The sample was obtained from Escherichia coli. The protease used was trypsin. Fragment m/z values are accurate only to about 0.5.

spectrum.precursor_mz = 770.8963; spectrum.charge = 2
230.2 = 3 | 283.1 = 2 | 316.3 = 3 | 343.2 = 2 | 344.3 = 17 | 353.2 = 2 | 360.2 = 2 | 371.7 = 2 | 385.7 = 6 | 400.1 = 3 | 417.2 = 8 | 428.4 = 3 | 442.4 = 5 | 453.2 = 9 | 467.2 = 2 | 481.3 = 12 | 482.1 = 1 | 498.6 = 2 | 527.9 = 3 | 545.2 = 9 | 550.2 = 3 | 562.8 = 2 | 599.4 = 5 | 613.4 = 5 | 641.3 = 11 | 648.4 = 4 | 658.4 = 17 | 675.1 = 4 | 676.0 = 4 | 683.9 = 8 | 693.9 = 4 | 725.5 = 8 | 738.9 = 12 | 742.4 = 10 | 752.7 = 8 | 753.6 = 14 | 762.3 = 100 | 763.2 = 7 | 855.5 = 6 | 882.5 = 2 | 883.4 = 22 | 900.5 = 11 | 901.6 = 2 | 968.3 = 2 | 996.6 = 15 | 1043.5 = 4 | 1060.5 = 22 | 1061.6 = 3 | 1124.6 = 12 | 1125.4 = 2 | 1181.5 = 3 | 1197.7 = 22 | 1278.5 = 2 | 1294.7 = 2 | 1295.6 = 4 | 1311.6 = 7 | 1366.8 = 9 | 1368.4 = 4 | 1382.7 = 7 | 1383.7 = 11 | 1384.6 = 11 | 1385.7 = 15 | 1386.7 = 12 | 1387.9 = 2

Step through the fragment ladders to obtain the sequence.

For precursor m/z 770.8963 and charge 2+: neutral mass 1539.778 Da.

y ladder, read from the C-terminal end, beginning with water plus a proton (19.018):
y? 360.2: +341.2 = an unresolved gap
y? 417.2: +57.0 = G
y? 545.2: +128.0 = Q
y? 658.4: +113.2 = L/I
y? 900.5: +242.1 = a gap that may be E + L/I, or N + Q (this step gives no order)
y? 1060.5: +160.0 = C(+57.02)
y? 1197.7: +137.2 = H
MH+ exceeds the last y ion by 343.1, corresponding to N with the terminal +229.16

b series, reading in from the N-terminus, initial value a proton (1.007):
b1 344.3: +343.3 = N with the terminal +229.16
b2 481.3: +137.0 = H
b3 641.3: +160.0 = C(+57.02)
b5 883.4: +242.1 = a gap that may be E + L/I, or N + Q (this step gives no order)
b6 996.6: +113.2 = L/I
b7 1124.6: +128.0 = Q
b8 1181.5: +56.9 = G
b9 1295.6: +114.1 = N
b10 1366.8: +71.2 = A
Remainder from the last b ion to MH+ minus water: 156.0 = R

Reading, N- to C-terminus: (tmt)-NHC(cam)[gap 242.1]LQGNAR (unresolved stretches are given as masses). Leu and Ile weigh the same, so both are written L.

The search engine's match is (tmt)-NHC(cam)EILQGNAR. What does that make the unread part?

EI weighs 242.127, for the gap of 242.1.
The whole peptide comes to 1539.778 Da, against 1539.778 measured.

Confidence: 0.99
What each peak is:
316.3	a1
343.2	y3-NH3
344.3	b1
360.2	y3
400.1	y4-NH3
417.2	y4
453.2	a2
481.3	b2
482.1	b2 iso1
545.2	y5
562.8	b7++
599.4	y10++
613.4	a3
641.3	b3
648.4	b9++
658.4	y6
683.9	b10++
742.4	a4
762.3	p-H2O++
855.5	a5
882.5	y8-H2O
883.4	b5
900.5	y8
901.6	y8 iso1
996.6	b6
1043.5	y9-NH3
1060.5	y9
1061.6	y9 iso1
1124.6	b7
1125.4	b7 iso1
1181.5	b8
1197.7	y10
1295.6	b9
1366.8	b10